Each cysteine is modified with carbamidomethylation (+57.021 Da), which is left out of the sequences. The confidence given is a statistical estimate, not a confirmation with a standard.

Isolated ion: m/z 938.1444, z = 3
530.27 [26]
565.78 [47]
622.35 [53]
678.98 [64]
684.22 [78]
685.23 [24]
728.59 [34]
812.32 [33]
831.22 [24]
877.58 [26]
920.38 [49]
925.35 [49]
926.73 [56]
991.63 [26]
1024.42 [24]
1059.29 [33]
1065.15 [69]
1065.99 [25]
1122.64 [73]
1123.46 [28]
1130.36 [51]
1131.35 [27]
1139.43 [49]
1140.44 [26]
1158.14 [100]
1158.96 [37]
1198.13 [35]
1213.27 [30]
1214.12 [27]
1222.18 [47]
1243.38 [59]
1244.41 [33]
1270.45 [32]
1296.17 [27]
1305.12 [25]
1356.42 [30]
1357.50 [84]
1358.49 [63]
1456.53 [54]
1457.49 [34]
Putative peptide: PGSQQADFLDALIVSMDVIQHETIGK (secure)
Modified residues: none; Formula: C123H198N32O41S; Explained intensity: 81%; Bond coverage: 17 of 25; Protein match: X-ray repair cross-complementing protein 5 (XRCC5, P13010); Location: 100-125; Species: Homo sapiens; Neutral mass: 2811.411 Da
Fragment matches: 684.22 y6 | 812.32 y7 | 925.35 y8 | 1024.42 y9 | 1139.43 y10 | 1270.45 y11 | 1357.50 y12 | 1456.53 y13 | 877.58 y16 2+ | 991.63 y18 2+ | 1122.64 y20 2+ | 1158.14 y21 2+ | 1222.18 y22 2+ | 831.22 b8 | 1059.29 b10 | 1130.36 b11 | 1243.38 b12 | 1356.42 b13 | 678.98 b13 2+ | 1198.13 b22 2+ | 1305.12 b24 2+ | 1296.17 b24-H2O 2+ | 530.27 b10 2+ or y5-NH3 | 728.59 y13 2+ or b14 2+ | 1065.15 y19 2+ or b20 2+ | 1213.27 y22-H2O 2+ or y22-NH3 2+ | 685.23 y6 M+1 | 1131.35 b11 M+1 | 1140.44 y10 M+1 | 1244.41 b12 M+1 | 1358.49 y12 M+1 | 1457.49 y13 M+1

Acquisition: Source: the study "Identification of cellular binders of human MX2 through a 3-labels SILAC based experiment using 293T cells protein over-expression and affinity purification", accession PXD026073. The origin of the sample is Homo sapiens. Digestion: trypsin. The mass spectrometer used for acquisition was LTQ Orbitrap Velos. Fragments were measured at unit resolution, so match them within 0.5 m/z.